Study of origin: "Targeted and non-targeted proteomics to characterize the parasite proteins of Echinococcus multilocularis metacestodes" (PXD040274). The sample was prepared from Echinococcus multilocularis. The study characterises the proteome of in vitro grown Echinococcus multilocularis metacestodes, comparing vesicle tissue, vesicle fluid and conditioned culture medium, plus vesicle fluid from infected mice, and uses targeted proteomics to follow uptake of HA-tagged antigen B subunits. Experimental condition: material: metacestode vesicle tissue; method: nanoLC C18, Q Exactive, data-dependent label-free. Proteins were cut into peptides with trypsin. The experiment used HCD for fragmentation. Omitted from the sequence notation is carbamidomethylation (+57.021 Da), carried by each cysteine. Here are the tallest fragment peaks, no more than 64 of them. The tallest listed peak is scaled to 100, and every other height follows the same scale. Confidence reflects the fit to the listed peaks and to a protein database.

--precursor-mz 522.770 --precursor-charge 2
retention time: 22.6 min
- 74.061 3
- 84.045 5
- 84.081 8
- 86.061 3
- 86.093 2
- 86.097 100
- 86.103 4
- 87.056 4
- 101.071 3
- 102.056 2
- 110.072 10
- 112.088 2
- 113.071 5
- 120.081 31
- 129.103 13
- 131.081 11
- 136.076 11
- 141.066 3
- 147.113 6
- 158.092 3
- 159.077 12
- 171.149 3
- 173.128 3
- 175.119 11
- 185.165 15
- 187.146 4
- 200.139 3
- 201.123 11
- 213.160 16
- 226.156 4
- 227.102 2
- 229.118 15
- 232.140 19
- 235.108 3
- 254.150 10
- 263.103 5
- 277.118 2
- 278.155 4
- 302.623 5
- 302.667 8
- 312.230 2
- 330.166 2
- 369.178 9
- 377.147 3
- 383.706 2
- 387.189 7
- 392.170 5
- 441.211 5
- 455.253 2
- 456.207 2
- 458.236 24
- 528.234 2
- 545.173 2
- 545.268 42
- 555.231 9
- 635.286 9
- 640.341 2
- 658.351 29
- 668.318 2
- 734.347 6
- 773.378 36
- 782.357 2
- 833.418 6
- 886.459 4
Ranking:
- GTIDLSPEGR | confident, 99%
Chemical formula: C43H73N13O17
Calculated mass: 1043.5247 Da
Matched intensity: 62%
Bond coverage: 7 of 9
Stretches of unproven order: G1-T2, P7-E8
Peaks accounted for: y1 +R = 175.119; y2 +G = 232.140; y4 +PE = 458.236; y5 +S = 545.268; y6 +L = 658.351; y7 +D = 773.378; y8 +I = 886.459; b2 +GT = 159.077; b4 +ID = 387.189; y1-NH3 = 158.092; y4-NH3 = 441.211; y6-H2O = 640.341; b2-H2O = 141.066; b3-H2O = 254.150; b4-H2O = 369.178; a2 = 131.081; int. LS-CO = 173.128; int. LS = 201.123; int. PE = 227.102; int. ID = 229.118; int. TID = 330.166; Imm-T = 74.061; Imm-E-H2O = 84.045; Imm-L/I = 86.097; Imm-E = 102.056; Imm-R-NH3 = 112.088
Probable co-eluting peptide: VLVVGQGDMK/2 at m/z 523.29, with y1 = 147.113; b2 = 213.160; y2 = 278.155; b3 = 312.230; y6 = 635.286; y7 = 734.347; y8 = 833.418